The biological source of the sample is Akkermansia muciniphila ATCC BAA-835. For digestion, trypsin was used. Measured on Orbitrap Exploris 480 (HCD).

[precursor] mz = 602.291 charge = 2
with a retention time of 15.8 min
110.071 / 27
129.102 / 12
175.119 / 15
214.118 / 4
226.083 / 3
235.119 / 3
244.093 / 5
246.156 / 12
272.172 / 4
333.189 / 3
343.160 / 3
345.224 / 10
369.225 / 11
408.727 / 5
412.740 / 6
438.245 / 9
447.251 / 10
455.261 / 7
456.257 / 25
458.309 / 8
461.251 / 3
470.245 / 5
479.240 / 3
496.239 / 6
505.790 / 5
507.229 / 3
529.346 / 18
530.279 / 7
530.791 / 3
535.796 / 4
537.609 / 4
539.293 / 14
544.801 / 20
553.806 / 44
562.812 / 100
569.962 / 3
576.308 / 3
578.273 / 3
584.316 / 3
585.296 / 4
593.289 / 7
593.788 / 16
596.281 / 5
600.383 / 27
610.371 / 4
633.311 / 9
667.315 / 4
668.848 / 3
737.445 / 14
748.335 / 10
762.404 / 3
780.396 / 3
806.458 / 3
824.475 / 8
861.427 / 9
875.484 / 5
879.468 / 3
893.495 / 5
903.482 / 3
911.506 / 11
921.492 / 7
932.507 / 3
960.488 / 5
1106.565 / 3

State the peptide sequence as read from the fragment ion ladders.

The precursor appears at m/z 602.291 with charge 2+; its neutral mass is 1202.567 Da.

y-ion series, C-terminus onward, starting at 19.018 (water plus a proton):
y1 175.119: +156.101 = R
y3 333.189: +158.070 = a gap that may be A + S, or G + T (this step gives no order)
y4 470.245: +137.056 = H
y5 633.311: +163.066 = Y
y6 748.335: +115.024 = D
y7 861.427: +113.092 = L/I
y8 960.488: +99.061 = V
Step from the final y ion to the whole peptide (MH+): 243.09 = a gap that may be D + Q, or E + N, or G + W (this step gives no order)

For the b series, read from the N-terminus and start from a proton (1.007):
b2 244.093: +243.086 = a gap that may be D + Q, or E + N, or G + W (this step gives no order)
b3 343.160: +99.067 = V

These steps get as far as (243.086 Da)VLDYH(158.070 Da)R, leaving the gaps open. Mass does not tell L from I, so L stands for either.

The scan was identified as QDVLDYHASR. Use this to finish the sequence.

- QD: calculated 243.086, observed 243.086
- AS: calculated 158.069, observed 158.070
Whole peptide: calculated 1202.568 Da, measured 1202.567.

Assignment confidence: 0.99
Ion assignments: [(110.07, "imm H"), (175.12, "y1"), (226.08, "b2-H2O"), (244.09, "b2"), (333.19, "y3"), (343.16, "b3"), (470.25, "y4"), (593.29, "parent-H2O^2"), (633.31, "y5"), (748.34, "y6"), (861.43, "y7"), (960.49, "y8")]